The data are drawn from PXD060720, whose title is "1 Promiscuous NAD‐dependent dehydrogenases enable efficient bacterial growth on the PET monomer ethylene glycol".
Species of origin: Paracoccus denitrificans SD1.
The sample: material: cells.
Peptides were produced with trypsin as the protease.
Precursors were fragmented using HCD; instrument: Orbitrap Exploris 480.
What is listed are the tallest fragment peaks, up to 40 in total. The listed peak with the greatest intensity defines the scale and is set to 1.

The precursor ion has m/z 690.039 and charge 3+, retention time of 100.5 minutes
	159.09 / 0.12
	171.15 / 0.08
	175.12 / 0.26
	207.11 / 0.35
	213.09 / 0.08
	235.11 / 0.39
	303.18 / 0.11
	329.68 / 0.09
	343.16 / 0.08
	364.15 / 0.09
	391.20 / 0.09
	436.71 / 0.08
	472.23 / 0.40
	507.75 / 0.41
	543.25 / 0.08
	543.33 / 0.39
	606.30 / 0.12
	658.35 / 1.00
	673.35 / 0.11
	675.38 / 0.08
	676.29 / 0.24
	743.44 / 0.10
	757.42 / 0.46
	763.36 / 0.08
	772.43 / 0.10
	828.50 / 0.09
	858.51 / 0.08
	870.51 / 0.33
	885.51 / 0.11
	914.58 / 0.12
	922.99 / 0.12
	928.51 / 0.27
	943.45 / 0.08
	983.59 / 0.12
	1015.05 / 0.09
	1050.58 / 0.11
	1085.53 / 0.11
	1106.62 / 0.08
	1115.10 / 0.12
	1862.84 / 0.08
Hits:
1. DPSSAAFPVAAALIVPGSEIR, probability 0.90
Mods: none
Monoisotopic mass: 2067.1001 Da
Matched intensity: 42%
Bonds covered: 8 of 20
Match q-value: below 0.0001
Protein's organism: Paracoccus denitrificans
Observed mass: 2067.095 Da
Identified fragments:
* 658.35 = y6
* 757.42 = y7
* 870.51 = y8
* 928.51 = y19^2+
* 175.12 = y1
* 676.29 = b7
* 983.59 = y9
* 1085.53 = b12
* 329.68 = y6^2+
* 213.09 = b2
* 943.45 = b10